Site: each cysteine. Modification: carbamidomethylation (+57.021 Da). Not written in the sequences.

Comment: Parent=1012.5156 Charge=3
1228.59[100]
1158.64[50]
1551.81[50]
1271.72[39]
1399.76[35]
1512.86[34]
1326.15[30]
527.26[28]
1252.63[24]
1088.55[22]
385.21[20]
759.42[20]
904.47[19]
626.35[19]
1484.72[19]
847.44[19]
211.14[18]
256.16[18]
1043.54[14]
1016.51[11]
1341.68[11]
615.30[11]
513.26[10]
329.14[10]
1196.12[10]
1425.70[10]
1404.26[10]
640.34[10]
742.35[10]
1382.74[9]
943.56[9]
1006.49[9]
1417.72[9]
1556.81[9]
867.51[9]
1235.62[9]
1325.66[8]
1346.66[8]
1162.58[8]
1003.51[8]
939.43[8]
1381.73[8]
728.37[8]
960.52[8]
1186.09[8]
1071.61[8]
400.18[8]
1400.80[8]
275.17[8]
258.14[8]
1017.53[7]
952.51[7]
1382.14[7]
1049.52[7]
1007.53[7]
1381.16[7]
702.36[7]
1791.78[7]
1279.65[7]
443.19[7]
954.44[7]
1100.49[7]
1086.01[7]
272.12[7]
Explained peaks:
mz,ion
275.17,y2 +QK
527.26,y4 +HD
640.34,y5 +I
1016.51,y8 +TFQ
1228.59,y10 +PD
1341.68,y11 +L
1551.81,y13 +PL
1325.66,y21^2
1425.70,y23^2 +AE
256.16,b3 +IAA
385.21,b4 +E
1346.66,b11
742.35,b12^2 +H
258.14,y2-NH3
1186.09,y19-H2O^2
272.12,int(AAE)
1326.15,y21^2 13C
Shortlist: {"IAAEFNTLYHWHPLLPDTFQIHDQK with an M+1 precursor": "90%"}
PTMs: none | Monoisotopic mass: 3033.5137 Da | Bond coverage: 11 of 24 | From protein: Prostaglandin G/H synthase 2 (PTGS2, P35354)

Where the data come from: Species sampled: Homo sapiens. Experimental condition: run type: fraction series; strain: MHCC97H; material: cells; health: hepatocellular carcinoma; method: Q Exactive, data-dependent LC-MS/MS; fraction: fraction 17. Fragmented by HCD.